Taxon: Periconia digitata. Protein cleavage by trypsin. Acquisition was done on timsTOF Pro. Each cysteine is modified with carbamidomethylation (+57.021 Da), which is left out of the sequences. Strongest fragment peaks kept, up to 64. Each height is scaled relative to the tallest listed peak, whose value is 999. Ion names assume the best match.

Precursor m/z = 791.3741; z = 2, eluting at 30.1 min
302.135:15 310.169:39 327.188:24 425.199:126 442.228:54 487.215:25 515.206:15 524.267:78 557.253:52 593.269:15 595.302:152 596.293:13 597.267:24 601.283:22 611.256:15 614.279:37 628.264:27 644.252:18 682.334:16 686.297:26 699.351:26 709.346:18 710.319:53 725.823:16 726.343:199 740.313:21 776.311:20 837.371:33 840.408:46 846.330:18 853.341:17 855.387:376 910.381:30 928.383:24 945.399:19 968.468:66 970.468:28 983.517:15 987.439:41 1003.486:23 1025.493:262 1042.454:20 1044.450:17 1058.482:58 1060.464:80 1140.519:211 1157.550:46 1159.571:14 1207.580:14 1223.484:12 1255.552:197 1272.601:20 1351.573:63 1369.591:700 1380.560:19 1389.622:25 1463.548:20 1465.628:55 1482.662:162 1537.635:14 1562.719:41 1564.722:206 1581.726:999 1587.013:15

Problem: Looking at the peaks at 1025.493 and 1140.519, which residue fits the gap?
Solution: The spacing of 115.026 matches aspartate (D), whose residue mass is 115.027.

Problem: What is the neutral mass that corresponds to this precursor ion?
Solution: 1580.734 Da, the result of (m/z minus 1.00728) times 2.

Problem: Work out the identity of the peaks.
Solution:
425.199 → y3+ +DYK
524.267 → y4+ +V
595.302 → y5+ +A
726.343 → y6+ +M
855.387 → y7+ +E
968.468 → y8+ +L
1025.493 → y9+ +G
1140.519 → y10+ +D
1255.552 → y11+ +D
1369.591 → y12+ +N
1482.662 → y13+ +I
442.228 → b4+
557.253 → b5+ +D
614.279 → b6+ +G
987.439 → b9+ +LEM
1058.482 → b10+ +A
1157.550 → b11+ +V
837.371 → y7-H2O+
1351.573 → y12-H2O+
1465.628 → y13-NH3+
709.346 → b7-H2O+

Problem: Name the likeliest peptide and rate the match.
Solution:
- VINDDGLEMAVDYK [0.99]

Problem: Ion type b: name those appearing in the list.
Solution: b4, b5, b6, b9, b10 and b11.

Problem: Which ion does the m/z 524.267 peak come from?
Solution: Assignment for m/z 524.267: y4+, i.e. the last 4 residues (VDYK), charge 1+.

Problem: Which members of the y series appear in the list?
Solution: y3, y4, y5, y6, y7, y8, y9, y10, y11, y12 and y13.

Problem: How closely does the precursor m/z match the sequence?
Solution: Expected m/z 791.3769; deviation -3.5 ppm.